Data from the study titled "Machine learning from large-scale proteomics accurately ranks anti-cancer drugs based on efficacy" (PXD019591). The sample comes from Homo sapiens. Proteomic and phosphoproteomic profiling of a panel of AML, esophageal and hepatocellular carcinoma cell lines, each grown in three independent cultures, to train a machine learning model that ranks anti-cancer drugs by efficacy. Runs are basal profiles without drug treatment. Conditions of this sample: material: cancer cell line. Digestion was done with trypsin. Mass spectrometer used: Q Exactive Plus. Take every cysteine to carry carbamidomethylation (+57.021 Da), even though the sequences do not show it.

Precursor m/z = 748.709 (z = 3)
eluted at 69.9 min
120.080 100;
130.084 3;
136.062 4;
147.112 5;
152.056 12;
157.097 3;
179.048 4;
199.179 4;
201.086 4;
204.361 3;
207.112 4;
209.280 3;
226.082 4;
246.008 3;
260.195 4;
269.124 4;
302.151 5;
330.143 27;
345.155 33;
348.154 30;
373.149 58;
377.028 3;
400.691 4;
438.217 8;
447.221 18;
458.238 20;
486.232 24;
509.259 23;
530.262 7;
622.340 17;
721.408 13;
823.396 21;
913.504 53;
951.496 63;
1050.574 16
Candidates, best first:
* (-17.03)-QNFLLFDMTTHPLTNNNIK: probable
PTMs: cyclisation to pyroglutamate on the N-terminus
Chemical formula: C101H154N26O30S
Protein: Golgi phosphoprotein 3 (GOLPH3, Q9H4A6)
Position in protein: 192-210
Taxon: Homo sapiens
Residues the ladder does not order: Q1-N2, F6-T10, P12-N17
Peak assignments:
120.080	immonium F
130.084	y1-NH3
147.112	y1
226.082	b2
260.195	y2
345.155	a3
373.149	b3
458.238	a4
486.232	b4
823.396	y14++
913.504	y8
1050.574	y9